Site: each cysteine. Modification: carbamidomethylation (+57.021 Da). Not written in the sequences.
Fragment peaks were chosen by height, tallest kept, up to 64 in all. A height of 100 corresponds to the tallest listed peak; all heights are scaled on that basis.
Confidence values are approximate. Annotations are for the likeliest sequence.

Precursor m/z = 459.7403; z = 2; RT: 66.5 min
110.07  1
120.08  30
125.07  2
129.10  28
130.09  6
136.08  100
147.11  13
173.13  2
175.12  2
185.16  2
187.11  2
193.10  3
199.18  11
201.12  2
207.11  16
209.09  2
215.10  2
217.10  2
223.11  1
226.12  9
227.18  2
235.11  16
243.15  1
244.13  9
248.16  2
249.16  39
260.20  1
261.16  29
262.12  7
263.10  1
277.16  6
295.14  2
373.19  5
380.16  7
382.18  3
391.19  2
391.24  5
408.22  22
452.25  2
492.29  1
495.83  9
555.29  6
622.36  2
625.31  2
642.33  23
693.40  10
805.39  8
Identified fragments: y1 147.11, y2 261.16, y3 408.22, y4 555.29, y5 642.33, y6 805.39, b2 277.16, y1-H2O 129.10, y1-NH3 130.09, y2-H2O 243.15, y2-NH3 244.13, a2 249.16, SF-CO internal 207.11, SF-H2O internal 217.10, SF internal 235.11, FN internal 262.12, FF internal 295.14, SFF internal 382.18, immonium F 120.08, immonium Y 136.08
Peptide call: LYSFFNK - 99%
Modifications: none
Calculated monoisotopic mass: 917.4647 Da
Precursor mass error: +1.5 ppm
Intensity explained: 80%
Order not fixed by the main ion series: none

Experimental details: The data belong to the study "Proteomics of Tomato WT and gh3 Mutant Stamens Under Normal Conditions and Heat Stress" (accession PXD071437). Source species: Solanum lycopersicum. Proteomes of tomato Micro-Tom wild type and gh3 mutant stamens are compared. Stamens from 10 mm buds were sampled under normal conditions and after 5 days of heat stress. The design tests genotype and heat effects. Experimental condition: strain: Micro-Tom; material: stamens from 10 mm floral buds. The protease used was trypsin. Spectra from Q Exactive.